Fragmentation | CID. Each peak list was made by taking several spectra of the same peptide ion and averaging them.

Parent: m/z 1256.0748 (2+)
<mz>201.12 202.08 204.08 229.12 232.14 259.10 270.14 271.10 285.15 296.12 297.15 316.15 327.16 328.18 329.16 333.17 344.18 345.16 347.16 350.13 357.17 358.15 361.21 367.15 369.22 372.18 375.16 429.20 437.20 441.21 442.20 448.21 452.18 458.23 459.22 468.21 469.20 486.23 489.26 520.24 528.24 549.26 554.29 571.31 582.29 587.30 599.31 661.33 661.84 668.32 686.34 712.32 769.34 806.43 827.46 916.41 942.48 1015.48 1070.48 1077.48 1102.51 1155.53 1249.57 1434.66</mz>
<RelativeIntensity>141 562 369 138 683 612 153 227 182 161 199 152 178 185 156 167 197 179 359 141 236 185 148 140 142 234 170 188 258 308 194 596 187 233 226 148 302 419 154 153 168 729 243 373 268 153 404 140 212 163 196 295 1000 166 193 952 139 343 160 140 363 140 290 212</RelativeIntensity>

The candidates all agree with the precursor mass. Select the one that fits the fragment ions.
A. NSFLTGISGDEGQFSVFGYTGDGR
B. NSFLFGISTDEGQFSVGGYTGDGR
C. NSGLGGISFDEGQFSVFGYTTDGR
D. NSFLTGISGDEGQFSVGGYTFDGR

Candidate C, NSGLGGISFDEGQFSVFGYTTDGR. Counting the matched b and y ions gives 5 for A, 5 for B, 21 for C and 4 for D.

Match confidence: confident, 99%
Ion assignments: int IS at 201.12; b2 at 202.08; y2 at 232.14; b3 at 259.10; int GLGG at 285.15; a4 at 344.18; y3 at 347.16; int SFD at 350.13; b4 at 372.18; b5 at 429.20; y4 at 448.21; a6 at 458.23; b6-H2O at 468.21; b6-NH3 at 469.20; b6 at 486.23; y5 at 549.26; a7 at 571.31; b7-NH3 at 582.29; b7 at 599.31; b8-H2O at 668.32; b8 at 686.34; y6 at 712.32; y7 at 769.34; y8 at 916.41; y9 at 1015.48; y20++ at 1070.48; b11 at 1077.48; y10 at 1102.51; y22++ at 1155.53; y11 at 1249.57; y13 at 1434.66